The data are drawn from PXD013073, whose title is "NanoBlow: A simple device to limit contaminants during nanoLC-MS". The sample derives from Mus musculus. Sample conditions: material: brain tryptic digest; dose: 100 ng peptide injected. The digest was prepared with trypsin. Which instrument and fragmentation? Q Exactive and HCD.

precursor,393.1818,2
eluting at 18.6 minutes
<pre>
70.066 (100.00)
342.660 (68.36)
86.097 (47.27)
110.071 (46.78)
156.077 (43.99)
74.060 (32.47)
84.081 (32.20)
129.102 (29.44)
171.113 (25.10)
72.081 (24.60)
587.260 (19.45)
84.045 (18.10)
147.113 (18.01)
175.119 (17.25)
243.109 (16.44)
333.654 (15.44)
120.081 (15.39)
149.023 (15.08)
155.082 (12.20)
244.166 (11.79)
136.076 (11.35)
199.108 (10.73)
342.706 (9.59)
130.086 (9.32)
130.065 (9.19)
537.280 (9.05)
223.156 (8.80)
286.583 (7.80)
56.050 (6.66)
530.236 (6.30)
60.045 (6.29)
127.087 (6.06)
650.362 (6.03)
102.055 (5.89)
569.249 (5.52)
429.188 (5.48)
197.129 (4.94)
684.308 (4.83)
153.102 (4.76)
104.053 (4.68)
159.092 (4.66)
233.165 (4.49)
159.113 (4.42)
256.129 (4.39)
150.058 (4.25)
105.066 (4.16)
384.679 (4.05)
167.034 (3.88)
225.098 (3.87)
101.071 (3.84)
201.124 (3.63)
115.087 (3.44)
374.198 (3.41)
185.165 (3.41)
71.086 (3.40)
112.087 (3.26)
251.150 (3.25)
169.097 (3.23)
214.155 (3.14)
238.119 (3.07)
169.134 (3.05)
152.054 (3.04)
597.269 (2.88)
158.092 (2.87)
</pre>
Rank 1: TPGTWSH
Confidence in the match: near certain
Monoisotopic mass: 784.3504 Da
Error: -1.7 ppm
Explained intensity: 53%
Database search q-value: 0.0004
From protein: Aspartate aminotransferase, cytoplasmic (Got1, P05201)
Residues: 347-353
Organism: Mus musculus
Annotation: S immonium = 60.045, P immonium = 70.066, a1 = 74.060, H immonium = 110.071, int. PG-28 = 127.087, int. PG = 155.082, y1 = 156.077, W immonium = 159.092, a2 = 171.113, b2 = 199.108, y2-18 = 225.098, b3-18 = 238.119, y2 = 243.109, b3 = 256.129, y6-18^2+ = 333.654, y6^2+ = 342.660, y3 = 429.188, y4 = 530.236, y5-18 = 569.249, y5 = 587.260, y6 = 684.308